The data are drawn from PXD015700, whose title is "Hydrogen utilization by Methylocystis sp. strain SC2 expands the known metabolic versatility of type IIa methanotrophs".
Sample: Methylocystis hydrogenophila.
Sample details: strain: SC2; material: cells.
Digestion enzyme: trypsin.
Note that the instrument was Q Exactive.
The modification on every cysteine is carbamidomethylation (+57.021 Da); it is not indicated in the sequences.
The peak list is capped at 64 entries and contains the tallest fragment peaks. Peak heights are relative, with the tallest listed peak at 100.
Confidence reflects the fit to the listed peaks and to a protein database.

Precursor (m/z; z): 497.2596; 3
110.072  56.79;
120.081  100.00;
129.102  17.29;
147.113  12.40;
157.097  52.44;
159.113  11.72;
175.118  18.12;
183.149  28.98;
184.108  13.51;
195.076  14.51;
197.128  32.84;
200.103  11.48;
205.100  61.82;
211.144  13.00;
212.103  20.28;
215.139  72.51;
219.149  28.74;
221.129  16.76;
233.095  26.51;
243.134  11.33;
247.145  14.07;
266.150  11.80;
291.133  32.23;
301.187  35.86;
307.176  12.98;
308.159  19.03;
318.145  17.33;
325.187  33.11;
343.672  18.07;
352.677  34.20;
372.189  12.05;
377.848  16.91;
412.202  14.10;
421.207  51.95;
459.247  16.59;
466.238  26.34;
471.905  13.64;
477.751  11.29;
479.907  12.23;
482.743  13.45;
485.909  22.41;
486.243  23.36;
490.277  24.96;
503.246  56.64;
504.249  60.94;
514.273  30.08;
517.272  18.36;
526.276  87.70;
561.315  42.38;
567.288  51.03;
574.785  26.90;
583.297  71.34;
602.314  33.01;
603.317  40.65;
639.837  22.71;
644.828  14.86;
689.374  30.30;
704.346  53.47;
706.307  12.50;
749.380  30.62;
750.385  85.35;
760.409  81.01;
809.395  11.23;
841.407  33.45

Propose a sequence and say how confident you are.
NPLNPLHHTSFGR
Probability correct: 99%

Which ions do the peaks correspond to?
110.072,immonium H
120.081,immonium F
175.118,y1
183.149,internal-PL-28
184.108,a2
195.076,b2-17
211.144,internal-PL
212.103,b2
307.176,b3-18
308.159,b3-17
325.187,b3
343.672,y6-18^2
352.677,y6^2
412.202,y7-18^2
421.207,y7^2
459.247,y12^3
466.238,y4
477.751,y8^2
517.272,y9-18^2
526.276,y9^2
567.288,y5
574.785,y10-17^2
583.297,y10^2
639.837,y11^2
704.346,y6
841.407,y7